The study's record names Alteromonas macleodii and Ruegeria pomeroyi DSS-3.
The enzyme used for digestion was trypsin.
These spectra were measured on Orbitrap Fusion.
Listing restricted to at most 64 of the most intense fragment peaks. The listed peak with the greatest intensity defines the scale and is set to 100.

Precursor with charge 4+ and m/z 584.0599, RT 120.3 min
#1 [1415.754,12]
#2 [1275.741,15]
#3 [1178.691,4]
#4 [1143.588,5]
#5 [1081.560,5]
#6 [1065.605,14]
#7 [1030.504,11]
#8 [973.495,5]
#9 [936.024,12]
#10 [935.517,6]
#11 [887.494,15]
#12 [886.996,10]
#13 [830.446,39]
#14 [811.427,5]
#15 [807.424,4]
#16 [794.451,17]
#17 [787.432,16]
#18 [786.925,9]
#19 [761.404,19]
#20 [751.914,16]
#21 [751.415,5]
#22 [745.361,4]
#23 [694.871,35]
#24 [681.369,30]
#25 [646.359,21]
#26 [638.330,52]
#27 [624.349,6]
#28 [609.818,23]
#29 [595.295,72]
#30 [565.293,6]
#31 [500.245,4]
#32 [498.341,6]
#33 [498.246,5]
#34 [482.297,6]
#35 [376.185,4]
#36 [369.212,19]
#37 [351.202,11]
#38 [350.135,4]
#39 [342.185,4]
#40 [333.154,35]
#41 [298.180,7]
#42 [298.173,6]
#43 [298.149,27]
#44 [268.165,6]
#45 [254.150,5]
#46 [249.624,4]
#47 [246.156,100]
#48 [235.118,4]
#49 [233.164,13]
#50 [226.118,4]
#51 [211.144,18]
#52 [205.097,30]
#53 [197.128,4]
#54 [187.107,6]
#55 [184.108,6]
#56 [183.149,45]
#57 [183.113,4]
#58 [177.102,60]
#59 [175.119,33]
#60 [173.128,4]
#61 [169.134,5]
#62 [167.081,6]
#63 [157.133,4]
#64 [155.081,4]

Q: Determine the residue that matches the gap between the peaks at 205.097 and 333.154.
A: The peaks are 128.057 apart, matching glutamine (Q) with residue mass 128.059.

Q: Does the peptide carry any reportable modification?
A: Negative.

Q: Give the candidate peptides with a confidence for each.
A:
* GFQMPLSALLGPAALRDPHDAR [firm, 99%]

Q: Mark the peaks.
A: internal GP 155.08; y1 175.12; a2 177.10; internal PL-CO 183.15; b2 205.10; internal PL 211.14; internal GPA 226.12; internal PH 235.12; y2 246.16; y4²⁺ 249.62; internal LGP 268.17; y5²⁺ 298.15; internal PLS 298.17; b3 333.15; internal MPL 342.19; internal PLSA 369.21; internal PLSAL 482.30; y4 498.25; y5 595.30; y11²⁺ 609.82; internal PAALRD 624.35; y12²⁺ 638.33; y13²⁺ 694.87; y14²⁺ 751.42; y15²⁺ 786.93; y15²⁺+i 787.43; y16²⁺ 830.45; y17²⁺ 887.00; y17²⁺+i 887.49; y18²⁺ 935.52; y18²⁺+i 936.02

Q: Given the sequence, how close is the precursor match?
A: The m/z calculates to 584.0600, so the error is -0.2 ppm.

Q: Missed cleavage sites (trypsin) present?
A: 1 found, after R16.

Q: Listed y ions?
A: y1, y2, y4, y5, y11, y12, y13, y14, y15, y16, y17 and y18.

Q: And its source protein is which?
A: DNA-binding protein, putative (SPO3313, Q5LN99, Ruegeria pomeroyi), residues 56 to 77.